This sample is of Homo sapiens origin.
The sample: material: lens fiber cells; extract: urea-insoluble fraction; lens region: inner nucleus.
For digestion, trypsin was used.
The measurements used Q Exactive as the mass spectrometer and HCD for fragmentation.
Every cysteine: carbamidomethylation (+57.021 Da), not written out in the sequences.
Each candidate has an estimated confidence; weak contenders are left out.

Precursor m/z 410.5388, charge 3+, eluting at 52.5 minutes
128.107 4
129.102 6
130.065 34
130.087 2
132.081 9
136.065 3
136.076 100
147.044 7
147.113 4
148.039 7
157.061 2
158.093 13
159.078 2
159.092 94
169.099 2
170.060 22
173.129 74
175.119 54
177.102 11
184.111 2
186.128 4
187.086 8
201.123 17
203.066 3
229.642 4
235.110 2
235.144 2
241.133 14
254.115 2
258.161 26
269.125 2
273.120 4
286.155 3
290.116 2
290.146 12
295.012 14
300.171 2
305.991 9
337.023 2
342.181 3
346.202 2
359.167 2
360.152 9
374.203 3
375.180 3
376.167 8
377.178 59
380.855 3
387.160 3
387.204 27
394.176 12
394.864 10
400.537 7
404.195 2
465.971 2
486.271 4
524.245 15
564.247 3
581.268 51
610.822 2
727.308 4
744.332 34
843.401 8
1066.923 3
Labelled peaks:
175.119 → y1 +R
290.146 → y2 +D
377.178 → y3 +S
524.245 → y4 +F
581.268 → y5 +G
744.332 → y6 +Y
843.401 → y7 +V
201.123 → b2 +SL
387.204 → b3 +W
486.271 → b4 +V
158.093 → y1-NH3
273.120 → y2-NH3
359.167 → y3-H2O
360.152 → y3-NH3
254.115 → y4-NH3++
564.247 → y5-NH3
727.308 → y6-NH3
173.129 → a2
203.066 → internal-SD
235.110 → internal-FS
258.161 → internal-WV-CO
286.155 → internal-WV
300.171 → internal-LW
136.076 → immonium Y
159.092 → immonium W
Possible identities:
- SLWVYGFSDR, probability 99%
Molecular formula: C58H80N14O16
Calculated mass: 1228.5877 Da
Precursor mass error: +5.6 ppm
Share of listed intensity explained: 72%
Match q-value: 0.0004
Source protein: Beta-crystallin B1 (CRYBB1, P53674)
Precursor neutral mass: 1228.595 Da
Peptide ends: one end was not made by the enzyme
Order not shown by the fragments: S1-L2